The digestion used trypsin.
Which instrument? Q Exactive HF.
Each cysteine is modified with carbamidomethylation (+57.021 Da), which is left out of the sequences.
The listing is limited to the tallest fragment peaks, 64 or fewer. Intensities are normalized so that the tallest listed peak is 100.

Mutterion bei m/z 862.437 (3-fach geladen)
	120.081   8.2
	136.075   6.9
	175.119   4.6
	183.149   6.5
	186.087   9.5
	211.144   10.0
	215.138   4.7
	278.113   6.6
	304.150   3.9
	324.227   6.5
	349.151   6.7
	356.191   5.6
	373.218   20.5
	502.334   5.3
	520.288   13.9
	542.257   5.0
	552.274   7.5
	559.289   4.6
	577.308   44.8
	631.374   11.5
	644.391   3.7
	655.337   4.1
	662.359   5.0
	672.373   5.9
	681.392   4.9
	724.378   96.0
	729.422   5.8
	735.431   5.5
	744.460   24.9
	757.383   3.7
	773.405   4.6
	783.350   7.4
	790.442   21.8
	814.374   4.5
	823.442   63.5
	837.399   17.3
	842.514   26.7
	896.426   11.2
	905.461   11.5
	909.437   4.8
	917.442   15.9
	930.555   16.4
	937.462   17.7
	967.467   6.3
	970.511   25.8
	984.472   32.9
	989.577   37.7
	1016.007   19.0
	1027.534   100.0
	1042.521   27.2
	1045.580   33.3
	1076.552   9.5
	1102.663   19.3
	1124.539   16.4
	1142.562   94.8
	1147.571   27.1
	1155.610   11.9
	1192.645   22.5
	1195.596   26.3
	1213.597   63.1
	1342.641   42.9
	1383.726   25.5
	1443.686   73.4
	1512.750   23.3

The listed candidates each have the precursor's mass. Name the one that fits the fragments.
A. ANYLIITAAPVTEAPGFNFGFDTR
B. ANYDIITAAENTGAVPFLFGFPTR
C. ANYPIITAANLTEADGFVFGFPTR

C, which is ANYPIITAANLTEADGFVFGFPTR.

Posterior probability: 0.99
Labelled peaks:
m/z 1027.534: y9
m/z 724.378: y6
m/z 1142.562: y10
m/z 1443.686: y13
m/z 823.442: y7
m/z 1213.597: y11
m/z 577.308: y5
m/z 1342.641: y12
m/z 1195.596: y11-18
m/z 970.511: y8
m/z 373.218: y3
m/z 520.288: y4
m/z 211.144: internal PI
m/z 186.087: b2
m/z 120.081: imm(F)
m/z 136.075: imm(Y)
m/z 349.151: b3
m/z 278.113: internal NY
m/z 324.227: internal PII
m/z 183.149: internal PI-28
m/z 672.373: b6
m/z 356.191: y3-17
m/z 542.257: b5-17
m/z 215.138: internal IT
m/z 175.119: y1
m/z 559.289: b5
m/z 655.337: b6-17